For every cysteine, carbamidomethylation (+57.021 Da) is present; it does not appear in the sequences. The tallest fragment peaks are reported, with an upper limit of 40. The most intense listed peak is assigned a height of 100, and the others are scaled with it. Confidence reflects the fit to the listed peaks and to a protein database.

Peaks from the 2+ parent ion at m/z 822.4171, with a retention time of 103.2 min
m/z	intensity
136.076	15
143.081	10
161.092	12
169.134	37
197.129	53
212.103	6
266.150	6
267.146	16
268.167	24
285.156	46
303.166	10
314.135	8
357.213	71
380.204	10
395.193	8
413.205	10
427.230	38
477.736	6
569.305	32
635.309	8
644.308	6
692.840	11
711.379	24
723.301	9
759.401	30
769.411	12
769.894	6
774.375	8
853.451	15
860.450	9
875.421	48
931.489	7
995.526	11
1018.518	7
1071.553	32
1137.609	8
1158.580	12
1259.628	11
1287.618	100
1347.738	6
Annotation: {"143.081": "y2-H2O", "161.092": "y2", "169.134": "internal-PV-CO", "197.129": "internal-PV", "268.167": "internal-PVA", "314.135": "internal-SEP", "357.213": "y4", "413.205": "internal-PVSE", "477.736": "b9-H2O++", "635.309": "b12-H2O++", "644.308": "b12++", "692.840": "b13++", "769.411": "y8", "774.375": "b7", "875.421": "b8", "1071.553": "b10", "1158.580": "b11", "1259.628": "a12", "1287.618": "b12"}
Suggested sequence: RDQLSSSTPVSEPVAA - 90%
Elemental formula: C68H114N20O27; Precursor mass error: +2.1 ppm; Explained intensity: 60%; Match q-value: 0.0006; Measured neutral mass: 1642.820 Da

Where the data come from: Conditions of this sample: organism: Synechococcus; treatment: cyanophage infection. Peptides were generated by digestion with trypsin. The fragmentation method was HCD, and the measurements were made on Q Exactive.